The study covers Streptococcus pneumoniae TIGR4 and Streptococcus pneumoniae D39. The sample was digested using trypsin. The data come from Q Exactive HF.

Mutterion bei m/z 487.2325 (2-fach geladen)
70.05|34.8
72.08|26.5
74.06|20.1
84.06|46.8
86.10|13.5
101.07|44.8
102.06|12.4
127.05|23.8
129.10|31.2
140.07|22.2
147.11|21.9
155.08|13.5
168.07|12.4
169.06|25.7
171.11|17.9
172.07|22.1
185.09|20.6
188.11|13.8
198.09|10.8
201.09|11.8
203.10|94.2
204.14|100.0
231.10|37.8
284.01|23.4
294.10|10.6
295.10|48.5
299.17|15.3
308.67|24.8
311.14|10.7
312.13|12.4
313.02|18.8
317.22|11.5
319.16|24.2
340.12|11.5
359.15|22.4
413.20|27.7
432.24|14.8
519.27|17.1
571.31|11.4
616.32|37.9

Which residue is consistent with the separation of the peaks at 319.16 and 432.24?
The gap equals 113.08 and corresponds to leucine or isoleucine (L/I), which has a residue mass of 113.08.

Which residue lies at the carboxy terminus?
Lysine, i.e. K.

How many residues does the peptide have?
A total of 10 residues.

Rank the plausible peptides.
EGGNPSLDGK (almost certain)

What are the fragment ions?
m/z 86.10: immonium L/I
m/z 102.06: a1
m/z 129.10: y1-H2O
m/z 147.11: y1
m/z 169.06: b2-H2O
m/z 204.14: y2
m/z 308.67: y6++
m/z 319.16: y3
m/z 340.12: b4-H2O
m/z 413.20: internal PSLD
m/z 432.24: y4
m/z 519.27: y5
m/z 616.32: y6

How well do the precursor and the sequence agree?
theoretical_mz=487.2329; error=-0.8 ppm.

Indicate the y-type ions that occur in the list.
y1, y2, y3, y4, y5 and y6.

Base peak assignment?
m/z 204.14: y2, the last 2 residues (GK), charge 1+.

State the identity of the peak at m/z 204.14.
The peak at m/z 204.14 belongs to y2, i.e. the last 2 residues (GK), charge 1+.